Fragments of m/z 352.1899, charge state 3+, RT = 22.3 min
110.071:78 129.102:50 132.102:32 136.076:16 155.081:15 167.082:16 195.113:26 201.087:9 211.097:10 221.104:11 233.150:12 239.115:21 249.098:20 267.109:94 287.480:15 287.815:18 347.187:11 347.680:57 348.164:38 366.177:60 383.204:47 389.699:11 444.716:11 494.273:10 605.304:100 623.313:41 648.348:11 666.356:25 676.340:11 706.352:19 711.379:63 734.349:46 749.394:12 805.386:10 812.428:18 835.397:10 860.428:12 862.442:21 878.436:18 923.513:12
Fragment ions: Imm-H (110.071), y1 (132.102), EA internal (201.087), y2 (233.150), a2 (239.115), b2-H2O (249.098), b2 (267.109), b6++ (347.680), b3-H2O (348.164), b3 (366.177), b4 (494.273), b5-H2O (605.304), b5 (623.313), b6-H2O (676.340), b7-NH3 (805.386)
First choice: HEVKEAQTL, probability 0.99
Theoretical neutral mass: 1053.5455 Da | Explained intensity: 53% | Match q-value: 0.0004 | Source protein: Microtubule-actin cross-linking factor 1, isoforms 1/2/3/4/5 (MACF1, Q9UPN3) | Order taken from the database: H1-E2

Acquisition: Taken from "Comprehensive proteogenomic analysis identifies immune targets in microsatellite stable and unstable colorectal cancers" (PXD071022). This one is from Homo sapiens. The sample: material: primary tumor tissue (large intestine); clinical group: colorectal adenocarcinoma; extract: HLA class I peptides (W6/32 immunoprecipitation). The workflow contained no protease digestion step. Tandem mass spectra were obtained on Orbitrap Ascend.